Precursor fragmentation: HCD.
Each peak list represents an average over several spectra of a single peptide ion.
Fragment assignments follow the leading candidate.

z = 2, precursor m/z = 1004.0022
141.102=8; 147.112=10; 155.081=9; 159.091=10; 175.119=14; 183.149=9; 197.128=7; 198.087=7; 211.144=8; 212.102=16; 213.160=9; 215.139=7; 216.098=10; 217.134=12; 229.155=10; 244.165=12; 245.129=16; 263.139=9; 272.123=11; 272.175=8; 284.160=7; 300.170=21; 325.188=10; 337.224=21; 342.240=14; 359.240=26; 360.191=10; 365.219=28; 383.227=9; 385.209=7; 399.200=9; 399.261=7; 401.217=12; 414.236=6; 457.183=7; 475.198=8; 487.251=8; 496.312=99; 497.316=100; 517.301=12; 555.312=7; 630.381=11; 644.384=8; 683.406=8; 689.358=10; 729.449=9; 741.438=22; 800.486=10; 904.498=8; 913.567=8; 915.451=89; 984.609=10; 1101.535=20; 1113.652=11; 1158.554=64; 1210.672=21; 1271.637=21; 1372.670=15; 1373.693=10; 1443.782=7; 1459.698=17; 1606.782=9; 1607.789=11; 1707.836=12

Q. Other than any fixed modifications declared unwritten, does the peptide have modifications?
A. No reportable modification.

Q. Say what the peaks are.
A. 175.119 [y1]; 359.240 [y3]; 689.358 [y6]; 915.451 [y8]; 1101.535 [y9]; 1158.554 [y10]; 1271.637 [y11]; 1372.670 [y12]; 1606.782 [y14]; 1707.836 [y15]; 300.170 [b2]; 401.217 [b3]; 272.175 [a2]; 159.091 [immonium W]; 1373.693 [y12 isotope]; 1607.789 [y14 isotope]

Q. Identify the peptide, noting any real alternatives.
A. LWTFSTLGWPENTDALR, probability 0.99

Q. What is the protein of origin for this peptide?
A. Valine--tRNA ligase (valS, P07118), residues 481 to 497.

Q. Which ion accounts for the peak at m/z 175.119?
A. It is y1 at m/z 175.119: the last residue (R), charge 1+.

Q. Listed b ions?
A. b2 and b3.